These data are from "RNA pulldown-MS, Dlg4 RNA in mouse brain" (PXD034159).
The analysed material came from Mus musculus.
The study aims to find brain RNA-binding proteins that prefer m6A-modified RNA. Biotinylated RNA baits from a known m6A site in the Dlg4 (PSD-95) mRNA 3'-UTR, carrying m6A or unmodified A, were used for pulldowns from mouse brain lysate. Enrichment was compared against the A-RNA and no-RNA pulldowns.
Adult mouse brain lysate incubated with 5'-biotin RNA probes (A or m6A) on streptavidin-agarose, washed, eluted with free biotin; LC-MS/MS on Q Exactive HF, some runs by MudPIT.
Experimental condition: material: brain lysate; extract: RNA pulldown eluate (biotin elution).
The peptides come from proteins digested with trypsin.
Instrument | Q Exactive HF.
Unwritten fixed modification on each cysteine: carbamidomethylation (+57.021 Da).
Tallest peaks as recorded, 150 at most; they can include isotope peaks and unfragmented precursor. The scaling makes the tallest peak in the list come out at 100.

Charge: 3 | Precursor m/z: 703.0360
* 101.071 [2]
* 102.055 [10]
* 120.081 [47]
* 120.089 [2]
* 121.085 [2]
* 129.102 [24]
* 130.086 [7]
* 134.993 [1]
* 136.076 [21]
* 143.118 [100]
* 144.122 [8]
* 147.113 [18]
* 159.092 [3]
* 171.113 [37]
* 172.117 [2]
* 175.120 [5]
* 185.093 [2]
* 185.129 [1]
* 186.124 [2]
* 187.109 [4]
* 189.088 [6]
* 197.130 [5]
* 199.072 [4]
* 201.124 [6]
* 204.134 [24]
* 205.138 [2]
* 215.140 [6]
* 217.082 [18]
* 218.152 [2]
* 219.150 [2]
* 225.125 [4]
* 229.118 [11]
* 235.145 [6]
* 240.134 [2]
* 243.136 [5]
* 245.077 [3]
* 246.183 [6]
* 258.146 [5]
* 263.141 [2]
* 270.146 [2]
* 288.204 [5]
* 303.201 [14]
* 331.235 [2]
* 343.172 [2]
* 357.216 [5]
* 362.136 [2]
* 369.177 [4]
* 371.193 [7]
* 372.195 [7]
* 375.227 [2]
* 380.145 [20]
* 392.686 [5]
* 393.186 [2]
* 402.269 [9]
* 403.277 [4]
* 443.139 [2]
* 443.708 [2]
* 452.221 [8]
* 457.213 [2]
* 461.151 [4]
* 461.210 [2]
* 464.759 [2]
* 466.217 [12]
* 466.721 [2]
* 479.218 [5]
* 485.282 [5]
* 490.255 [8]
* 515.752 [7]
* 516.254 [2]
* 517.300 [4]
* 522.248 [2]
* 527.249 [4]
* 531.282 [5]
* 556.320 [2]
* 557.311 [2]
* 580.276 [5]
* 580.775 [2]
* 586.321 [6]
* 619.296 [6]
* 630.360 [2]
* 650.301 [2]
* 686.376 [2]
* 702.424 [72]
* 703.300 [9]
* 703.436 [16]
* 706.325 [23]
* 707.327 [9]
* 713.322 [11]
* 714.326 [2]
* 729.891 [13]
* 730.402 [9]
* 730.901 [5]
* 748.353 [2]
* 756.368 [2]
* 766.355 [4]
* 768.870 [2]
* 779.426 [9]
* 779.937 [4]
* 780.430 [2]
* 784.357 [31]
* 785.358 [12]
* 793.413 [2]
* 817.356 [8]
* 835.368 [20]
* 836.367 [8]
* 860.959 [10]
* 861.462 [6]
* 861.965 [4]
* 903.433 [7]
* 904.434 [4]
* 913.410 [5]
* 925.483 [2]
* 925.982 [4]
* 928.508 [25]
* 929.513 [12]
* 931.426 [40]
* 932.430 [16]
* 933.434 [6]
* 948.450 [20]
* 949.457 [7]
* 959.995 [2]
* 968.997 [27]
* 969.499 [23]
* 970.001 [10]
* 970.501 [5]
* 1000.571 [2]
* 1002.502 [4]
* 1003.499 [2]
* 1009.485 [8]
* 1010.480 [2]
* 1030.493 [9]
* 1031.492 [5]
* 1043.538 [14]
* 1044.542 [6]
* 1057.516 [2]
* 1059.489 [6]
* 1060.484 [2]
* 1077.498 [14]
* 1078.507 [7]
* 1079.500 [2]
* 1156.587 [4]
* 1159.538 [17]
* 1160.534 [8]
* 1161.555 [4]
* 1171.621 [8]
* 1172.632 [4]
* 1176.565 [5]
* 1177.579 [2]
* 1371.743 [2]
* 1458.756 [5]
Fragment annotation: 147.113 is y1; 204.134 is y2; 303.201 is y3; 402.269 is y4; 517.300 is y5; 928.508 is y9; 464.759 is y9^2+; 1043.538 is y10; 1171.621 is y11; 586.321 is y11^2+; 1371.743 is y13; 686.376 is y13^2+; 1458.756 is y14; 729.891 is y14^2+; 779.426 is y15^2+; 860.959 is y16^2+; 925.483 is y17^2+; 968.997 is y18^2+; 171.113 is b2; 258.146 is b3; 129.102 is y1-18; 130.086 is y1-17; 186.124 is y2-18; 187.109 is y2-17; 959.995 is y18-18^2+; 240.134 is b3-18; 369.177 is b4-18; 143.118 is a2; 362.136 is int SEY-18; 371.193 is int DVVG; 380.145 is int SEY; 527.249 is int PSNLD; 102.055 is immonium E; 136.076 is immonium Y; 144.122 is a2 13C; 172.117 is b2 13C; 205.138 is y2 13C; 861.462 is y16^2+ 13C; 861.965 is y16^2+ 13C2; 925.982 is y17^2+ 13C; 929.513 is y9 13C; 969.499 is y18^2+ 13C; 970.001 is y18^2+ 13C2; 970.501 is y18^2+ 13C3; 1044.542 is y10 13C; 1172.632 is y11 13C
Sequence: AVSEYVSSIKDPSNLDVVGK - 99%
PTMs: none; Chemical formula: C92H151N23O33; Error: +0.8 ppm; Stretches of unproven order: A1-V2, S8-I9, P12-L15